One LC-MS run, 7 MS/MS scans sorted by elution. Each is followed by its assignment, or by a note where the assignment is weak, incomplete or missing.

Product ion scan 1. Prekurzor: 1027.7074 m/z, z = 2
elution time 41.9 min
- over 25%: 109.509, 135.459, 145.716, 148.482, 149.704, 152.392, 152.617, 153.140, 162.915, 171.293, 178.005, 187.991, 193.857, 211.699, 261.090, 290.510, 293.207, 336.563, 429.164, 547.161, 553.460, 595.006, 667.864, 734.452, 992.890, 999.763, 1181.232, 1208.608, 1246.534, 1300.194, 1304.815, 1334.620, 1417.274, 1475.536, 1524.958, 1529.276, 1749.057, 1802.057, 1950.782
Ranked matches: unidentified

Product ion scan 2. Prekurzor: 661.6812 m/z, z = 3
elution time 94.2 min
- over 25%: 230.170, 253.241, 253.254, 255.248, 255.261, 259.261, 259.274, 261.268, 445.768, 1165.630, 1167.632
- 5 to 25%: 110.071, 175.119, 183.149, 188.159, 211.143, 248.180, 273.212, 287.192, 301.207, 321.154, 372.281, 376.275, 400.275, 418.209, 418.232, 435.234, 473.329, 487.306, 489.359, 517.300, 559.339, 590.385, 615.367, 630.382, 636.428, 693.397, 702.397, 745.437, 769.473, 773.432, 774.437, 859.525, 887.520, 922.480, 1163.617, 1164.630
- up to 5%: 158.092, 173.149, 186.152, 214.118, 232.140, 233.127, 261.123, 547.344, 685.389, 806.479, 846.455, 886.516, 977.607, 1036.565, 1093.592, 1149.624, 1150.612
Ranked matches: not identified
Seems to contain ions of: (tmt)-GISQSALPYR, 2+, precursor 660.88. Ions: y1 175.119, b2 400.275, y3 435.234, b3 487.306, b4 615.367, b5 702.397, b6 773.432, b7 886.516

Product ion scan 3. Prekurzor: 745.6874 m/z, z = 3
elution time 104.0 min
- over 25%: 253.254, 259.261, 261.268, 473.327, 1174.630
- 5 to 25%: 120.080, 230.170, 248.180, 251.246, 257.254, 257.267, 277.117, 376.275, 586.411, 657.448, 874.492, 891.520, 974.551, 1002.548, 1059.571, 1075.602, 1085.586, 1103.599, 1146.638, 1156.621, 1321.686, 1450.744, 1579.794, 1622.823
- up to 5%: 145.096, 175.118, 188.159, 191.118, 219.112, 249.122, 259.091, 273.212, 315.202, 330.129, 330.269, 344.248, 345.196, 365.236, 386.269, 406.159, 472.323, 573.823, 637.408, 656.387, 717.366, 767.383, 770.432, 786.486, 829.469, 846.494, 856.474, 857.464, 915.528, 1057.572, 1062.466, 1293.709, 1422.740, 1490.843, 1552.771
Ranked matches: no confident match
Seems to contain ions of: (tmt)-RLSSGGSQTAFEEAIPK(tmt), 3+, precursor 746.08. Ions: y1 376.275, y2 473.327, y3 586.411, y4 657.448, b7 874.492, y6 915.528, b8 1002.548, b9 1103.599, b10 1174.630, b12 1450.744, b13 1579.794

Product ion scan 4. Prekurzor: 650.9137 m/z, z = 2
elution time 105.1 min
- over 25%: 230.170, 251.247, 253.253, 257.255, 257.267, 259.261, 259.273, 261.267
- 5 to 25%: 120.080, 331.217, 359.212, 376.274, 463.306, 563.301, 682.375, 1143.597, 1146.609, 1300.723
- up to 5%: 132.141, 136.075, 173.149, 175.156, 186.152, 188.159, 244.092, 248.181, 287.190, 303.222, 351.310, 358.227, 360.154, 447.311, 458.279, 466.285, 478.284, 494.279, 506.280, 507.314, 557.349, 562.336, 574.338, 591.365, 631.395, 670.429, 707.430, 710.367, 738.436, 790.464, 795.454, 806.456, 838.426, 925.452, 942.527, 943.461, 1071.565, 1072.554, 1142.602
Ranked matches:
1. (tmt)-EVVLPGTK(tmt) 0.45
Assignments:
cleaved tag: 230.170
a1: 331.217
b1: 359.212
y1: 376.274
y4: 631.395
b3: 557.349
b2: 458.279
b4: 670.429
Probable co-eluting peptide: (tmt)-EFGFQSK(tmt), 2+, precursor 650.87. Ions: y2 463.306, b2 506.280, b3 563.301, y3 591.365, b4 710.367, y4 738.436, y5 795.454, b5 838.426, b6 925.452, y6 942.527

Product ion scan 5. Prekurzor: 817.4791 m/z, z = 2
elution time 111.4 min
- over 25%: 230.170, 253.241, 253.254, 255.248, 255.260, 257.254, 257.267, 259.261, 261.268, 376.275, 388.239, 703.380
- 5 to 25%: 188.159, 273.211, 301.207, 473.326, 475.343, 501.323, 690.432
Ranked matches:
1. (tmt)-ASLSDLQSQVK(tmt) 0.98
Molecular formula: C65[13C]8H126N16[15N]2O23
Calculated monoisotopic mass: 1632.9452 Da
Mass error: -1.0 ppm
Intensity explained: 33%
Assignments:
cleaved tag: 230.170
b5: 703.380
y1: 376.275
b2: 388.239
b1: 301.207
a1: 273.211
y4: 690.432
b3: 501.323
y2: 475.343
a3: 473.326

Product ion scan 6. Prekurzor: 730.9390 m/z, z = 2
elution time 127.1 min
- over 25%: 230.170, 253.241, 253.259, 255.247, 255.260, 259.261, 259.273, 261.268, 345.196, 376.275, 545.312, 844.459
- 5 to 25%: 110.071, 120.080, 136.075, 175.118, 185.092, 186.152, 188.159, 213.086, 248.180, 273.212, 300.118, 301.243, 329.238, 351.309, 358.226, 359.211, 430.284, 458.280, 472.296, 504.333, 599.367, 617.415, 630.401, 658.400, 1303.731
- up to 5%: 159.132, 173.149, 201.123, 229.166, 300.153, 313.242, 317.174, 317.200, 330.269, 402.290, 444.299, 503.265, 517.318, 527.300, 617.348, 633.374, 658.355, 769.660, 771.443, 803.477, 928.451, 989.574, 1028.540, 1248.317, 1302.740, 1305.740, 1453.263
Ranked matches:
1. (tmt)-DISIADLQK(tmt) 0.85
Molecular formula: C59[13C]8H115N13[15N]2O20
Calculated monoisotopic mass: 1459.8652 Da
Mass error: -1.2 ppm
Intensity explained: 28%
Assignments:
cleaved tag: 230.170
b1: 345.196
y1: 376.275
b3: 545.312
b6: 844.459
a2: 430.284
y3: 617.415
a4: 630.401
y2: 504.333
b2: 458.280
b4: 658.400
a3: 517.318
b3-H2O: 527.300
y5: 803.477
a1: 317.200

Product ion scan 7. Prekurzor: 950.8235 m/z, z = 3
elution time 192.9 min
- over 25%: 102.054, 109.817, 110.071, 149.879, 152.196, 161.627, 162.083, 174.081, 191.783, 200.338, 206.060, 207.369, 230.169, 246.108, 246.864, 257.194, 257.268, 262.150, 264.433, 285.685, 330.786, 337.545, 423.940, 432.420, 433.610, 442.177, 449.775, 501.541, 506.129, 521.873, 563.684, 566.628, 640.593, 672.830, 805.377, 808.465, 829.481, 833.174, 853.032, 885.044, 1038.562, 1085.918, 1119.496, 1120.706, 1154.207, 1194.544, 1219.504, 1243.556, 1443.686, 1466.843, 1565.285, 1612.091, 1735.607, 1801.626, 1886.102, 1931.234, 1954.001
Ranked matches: none found

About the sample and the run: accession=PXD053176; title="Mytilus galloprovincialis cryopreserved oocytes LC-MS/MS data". Organism of origin: Mytilus galloprovincialis. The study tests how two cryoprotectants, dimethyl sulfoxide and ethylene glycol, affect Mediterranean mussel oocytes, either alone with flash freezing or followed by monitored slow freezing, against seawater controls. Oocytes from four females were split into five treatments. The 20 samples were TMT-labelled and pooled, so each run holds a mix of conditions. Experimental condition: material: oocytes; multiplexed conditions: seawater control, DMSO 1.5 M, ethylene glycol 1.5 M, each cryoprotectant with flash freezing or monitored slow freezing; fraction: 5. Proteolysis was carried out with trypsin. Acquired on LTQ Orbitrap Elite.